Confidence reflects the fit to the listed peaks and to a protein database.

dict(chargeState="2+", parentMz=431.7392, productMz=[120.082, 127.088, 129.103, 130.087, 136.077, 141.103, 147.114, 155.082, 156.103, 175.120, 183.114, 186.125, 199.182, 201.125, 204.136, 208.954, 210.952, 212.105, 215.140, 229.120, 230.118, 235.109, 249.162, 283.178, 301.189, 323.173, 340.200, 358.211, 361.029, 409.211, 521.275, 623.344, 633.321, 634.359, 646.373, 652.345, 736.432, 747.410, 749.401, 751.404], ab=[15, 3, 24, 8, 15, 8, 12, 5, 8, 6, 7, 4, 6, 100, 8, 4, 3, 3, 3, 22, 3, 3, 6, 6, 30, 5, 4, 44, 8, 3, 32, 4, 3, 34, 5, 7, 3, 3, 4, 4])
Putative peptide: DIIYGPGK (confidence 99%)
Mods: none | Formula: C40H63N9O12 | Calculated mass: 861.4596 Da | Matched intensity: 75% | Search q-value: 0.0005
Peaks accounted for:
127.088,int. GP-CO
129.103,y1-H2O
130.087,y1-NH3
136.077,imm(Y)
147.114,y1
155.082,int. GP
186.125,y2-H2O
201.125,a2
204.136,y2
212.105,int. GPG
229.120,b2
283.178,y3-H2O
301.189,y3
340.200,y4-H2O
358.211,y4
521.275,y5
634.359,y6

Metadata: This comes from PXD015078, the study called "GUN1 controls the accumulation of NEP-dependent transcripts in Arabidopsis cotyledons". organism=Arabidopsis thaliana. Soluble proteins from ground 6 DAS seedlings in HEPES buffer, short SDS-PAGE, in-gel trypsin digestion; nanoLC on a 40 cm C18 column, 60 min gradient, Q Exactive HF DDA (top 30). Sample details: strain: Col-0; genotype: wild type; material: seedlings (cotyledons); treatment: lincomycin; time: 6 days after sowing; extract: soluble protein fraction. Proteins were proteolysed with trypsin.